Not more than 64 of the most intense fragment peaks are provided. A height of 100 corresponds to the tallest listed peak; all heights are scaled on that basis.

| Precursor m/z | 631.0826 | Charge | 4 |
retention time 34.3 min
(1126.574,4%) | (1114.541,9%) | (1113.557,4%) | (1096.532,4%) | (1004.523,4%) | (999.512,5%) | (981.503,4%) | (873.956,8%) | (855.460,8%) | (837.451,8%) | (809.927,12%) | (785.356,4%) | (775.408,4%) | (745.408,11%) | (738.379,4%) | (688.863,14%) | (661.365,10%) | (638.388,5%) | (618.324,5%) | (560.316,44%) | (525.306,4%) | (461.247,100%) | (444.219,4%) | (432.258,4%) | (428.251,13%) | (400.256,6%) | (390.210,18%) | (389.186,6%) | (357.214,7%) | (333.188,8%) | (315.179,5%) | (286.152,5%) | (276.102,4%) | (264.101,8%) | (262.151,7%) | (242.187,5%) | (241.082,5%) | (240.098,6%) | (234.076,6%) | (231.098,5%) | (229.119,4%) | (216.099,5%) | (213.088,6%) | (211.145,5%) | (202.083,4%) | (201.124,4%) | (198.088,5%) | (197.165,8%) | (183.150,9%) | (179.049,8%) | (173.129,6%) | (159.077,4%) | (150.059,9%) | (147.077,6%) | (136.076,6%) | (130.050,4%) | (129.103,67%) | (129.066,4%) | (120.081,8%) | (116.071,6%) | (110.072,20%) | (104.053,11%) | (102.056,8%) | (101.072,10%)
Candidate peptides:
#1 KIDAPLSDSQAHLIEQNTVASRQ, 99%
PTMs: none
Formula: C106H177N33O38
Explained intensity: 61%
Bonds covered: 15 of 22
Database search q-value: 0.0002
Order not shown by the fragments: K1-I2, S7-A11, H12-L13, S21-R22
Fragment assignments: y1 (147.077), y3 (390.210), y4 (461.247), y5 (560.316), y6 (661.365), y7 (775.408), b2 (242.187), b3 (357.214), b4 (428.251), b5 (525.306), b6 (638.388), b11 (1126.574), b13 2+ (688.863), b14 2+ (745.408), b15 2+ (809.927), b16 2+ (873.956), b18 2+ (981.503), y1-H2O (129.066), y1-NH3 (130.050), y2-NH3 (286.152), y4-NH3 (444.219), a4 (400.256), int AS (159.077), int LS-CO (173.129), int PL-CO (183.150), int SQ-H2O (198.088), int LS (201.124), int PL (211.145), int SQ (216.099), int ID (229.119), int ASR (315.179), immonium Q (101.072), immonium E (102.056), immonium H (110.072)

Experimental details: The sample under study is from Macrostomum lignano. Sample conditions: strain: DV1; material: tail tissue; extract: deglycosylated. The protease used was Lys-N. The instrument in this experiment was Q Exactive; ions were fragmented by HCD.